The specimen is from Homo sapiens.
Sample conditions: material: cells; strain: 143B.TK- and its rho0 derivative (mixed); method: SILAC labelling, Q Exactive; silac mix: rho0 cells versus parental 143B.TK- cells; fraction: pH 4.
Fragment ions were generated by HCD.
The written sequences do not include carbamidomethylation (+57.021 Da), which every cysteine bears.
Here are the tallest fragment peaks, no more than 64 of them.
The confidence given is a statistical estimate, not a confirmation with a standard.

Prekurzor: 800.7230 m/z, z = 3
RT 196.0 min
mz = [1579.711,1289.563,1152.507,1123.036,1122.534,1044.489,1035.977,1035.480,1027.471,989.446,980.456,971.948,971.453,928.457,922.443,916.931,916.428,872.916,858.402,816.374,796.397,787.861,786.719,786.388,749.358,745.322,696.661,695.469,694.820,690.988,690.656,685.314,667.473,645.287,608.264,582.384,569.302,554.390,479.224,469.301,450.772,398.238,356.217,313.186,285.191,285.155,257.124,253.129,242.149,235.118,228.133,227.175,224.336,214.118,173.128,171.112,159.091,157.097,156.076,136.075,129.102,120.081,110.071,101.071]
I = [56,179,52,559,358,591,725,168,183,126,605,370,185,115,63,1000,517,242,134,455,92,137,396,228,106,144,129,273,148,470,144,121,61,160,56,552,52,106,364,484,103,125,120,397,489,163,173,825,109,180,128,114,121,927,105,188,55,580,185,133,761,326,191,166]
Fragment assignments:
156.076: y1
253.129: y2
479.224: y4
608.264: y5
745.322: y6
858.402: y7
989.446: y8
1152.507: y9
1289.563: y10
645.287: y10++
694.820: y11++
787.861: y12++
816.374: y13++
872.916: y14++
916.428: y15++
980.456: y16++
1044.489: y17++
696.661: y17+++
1122.534: y19++
157.097: b1
214.118: b2
313.186: b3
569.302: b5
1123.036: b19++
235.118: y2-H2O
971.948: y16-NH3++
1035.480: y17-H2O++
1035.977: y17-NH3++
129.102: a1
285.191: a3
171.112: int(LG)
228.133: int(VQ)
257.124: int(QQ)
285.155: int(GVQ)
101.071: Q immonium
110.071: H immonium
136.075: Y immonium
159.091: W immonium
916.931: y15++ isotope
Peptide: (+43.01)-LGVQQSLGWVHYMIHEPEPH
How sure: high
PTMs: carbamylation on the N-terminus
Precursor mass error: -0.4 ppm
Bonds covered: 18 of 19
Organism: Homo sapiens
Residues the ladder does not order: P17-E18